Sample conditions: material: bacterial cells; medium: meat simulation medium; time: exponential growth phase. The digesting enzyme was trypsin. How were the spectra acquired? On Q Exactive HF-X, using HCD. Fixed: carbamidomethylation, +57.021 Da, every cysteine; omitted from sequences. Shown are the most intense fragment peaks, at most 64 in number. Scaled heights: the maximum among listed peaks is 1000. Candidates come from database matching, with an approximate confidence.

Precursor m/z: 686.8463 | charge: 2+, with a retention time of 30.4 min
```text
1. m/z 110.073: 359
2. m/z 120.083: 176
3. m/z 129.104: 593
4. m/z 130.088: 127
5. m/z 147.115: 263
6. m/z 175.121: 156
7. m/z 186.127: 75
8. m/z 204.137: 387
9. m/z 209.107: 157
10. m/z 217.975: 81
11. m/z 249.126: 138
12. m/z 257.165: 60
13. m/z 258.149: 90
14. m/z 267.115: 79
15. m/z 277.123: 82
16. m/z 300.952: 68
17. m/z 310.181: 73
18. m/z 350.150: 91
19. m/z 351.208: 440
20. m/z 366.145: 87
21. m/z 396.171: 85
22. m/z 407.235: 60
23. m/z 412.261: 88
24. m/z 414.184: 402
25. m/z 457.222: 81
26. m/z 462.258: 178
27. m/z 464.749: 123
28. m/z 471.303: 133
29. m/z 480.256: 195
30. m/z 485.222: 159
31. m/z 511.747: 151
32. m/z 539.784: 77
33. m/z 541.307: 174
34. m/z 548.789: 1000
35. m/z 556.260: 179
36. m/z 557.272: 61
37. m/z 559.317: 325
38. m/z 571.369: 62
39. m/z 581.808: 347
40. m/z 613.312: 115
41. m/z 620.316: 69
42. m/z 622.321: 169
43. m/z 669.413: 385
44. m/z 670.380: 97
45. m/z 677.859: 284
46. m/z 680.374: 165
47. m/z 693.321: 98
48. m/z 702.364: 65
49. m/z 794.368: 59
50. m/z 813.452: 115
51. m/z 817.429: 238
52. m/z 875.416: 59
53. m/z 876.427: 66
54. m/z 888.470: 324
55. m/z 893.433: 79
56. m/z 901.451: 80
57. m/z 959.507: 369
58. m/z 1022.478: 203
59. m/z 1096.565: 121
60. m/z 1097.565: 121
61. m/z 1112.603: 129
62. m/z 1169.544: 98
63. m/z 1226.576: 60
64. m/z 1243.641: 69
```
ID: FEHAAHTVEFGK
Probability correct: 99%
Runners-up: -
Modifications: none
Elemental formula: C63H89N17O18
Calculated mass: 1371.6571 Da
Explained intensity: 65%
Backbone bonds with an ion: 11 of 11
Measured neutral mass: 1371.678 Da
Residues the ladder does not order: none
Marked peaks:
* 110.073 = imm H
* 120.083 = imm F
* 129.104 = y1-H2O
* 130.088 = y1-NH3
* 147.115 = y1
* 186.127 = y2-H2O
* 204.137 = y2
* 209.107 = internal HA
* 249.126 = a2
* 267.115 = internal EH
* 277.123 = b2
* 351.208 = y3
* 396.171 = b3-H2O
* 414.184 = b3
* 480.256 = y9(2+)
* 485.222 = b4
* 511.747 = b9(2+)
* 539.784 = y10-H2O(2+)
* 548.789 = y10(2+)
* 556.260 = b5
* 613.312 = y11(2+)
* 680.374 = y6
* 693.321 = b6
* 794.368 = b7
* 817.429 = y7
* 888.470 = y8
* 893.433 = b8
* 959.507 = y9
* 1022.478 = b9
* 1096.565 = y10
* 1097.565 = y10 isotope
* 1169.544 = b10
* 1226.576 = b11